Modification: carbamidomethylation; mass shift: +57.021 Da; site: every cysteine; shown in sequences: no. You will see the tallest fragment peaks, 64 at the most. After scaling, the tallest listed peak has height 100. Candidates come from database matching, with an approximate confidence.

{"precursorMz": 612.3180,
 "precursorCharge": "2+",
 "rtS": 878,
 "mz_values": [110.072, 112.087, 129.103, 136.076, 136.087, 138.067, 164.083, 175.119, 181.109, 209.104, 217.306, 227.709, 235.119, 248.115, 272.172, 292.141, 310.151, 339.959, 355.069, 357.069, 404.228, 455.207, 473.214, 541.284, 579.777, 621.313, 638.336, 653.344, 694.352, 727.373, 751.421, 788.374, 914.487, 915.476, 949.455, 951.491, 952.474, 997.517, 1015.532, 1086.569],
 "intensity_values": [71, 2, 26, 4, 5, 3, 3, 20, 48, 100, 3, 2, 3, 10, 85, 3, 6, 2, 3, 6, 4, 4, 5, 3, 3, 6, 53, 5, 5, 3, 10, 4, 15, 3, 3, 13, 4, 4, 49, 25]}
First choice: HATYLPHTAGR
Conf.: 99%
Modifications: none
Molecular formula: C54H82N18O15
Calculated mass: 1222.6207 Da
Precursor mass error: +0.6 ppm
Share of listed intensity explained: 69%
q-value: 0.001
Neutral mass: 1222.621 Da
Residues whose order the peaks leave open: T8-G10
Fragment matches:
110.072,imm(H)
112.087,imm(R-NH3)
136.076,imm(Y)
175.119,y1
181.109,a2
209.104,b2
235.119,internal PH
292.141,b3-H2O
310.151,b3
404.228,y4
455.207,b4-H2O
473.214,b4
541.284,y5
621.313,y6-NH3
638.336,y6
751.421,y7
914.487,y8
997.517,y9-H2O
1015.532,y9
1086.569,y10

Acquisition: The sample: organism: Cyperus esculentus var. sativus. For digestion, trypsin was used. Spectra were acquired by HCD fragmentation; the instrument was Q Exactive HF.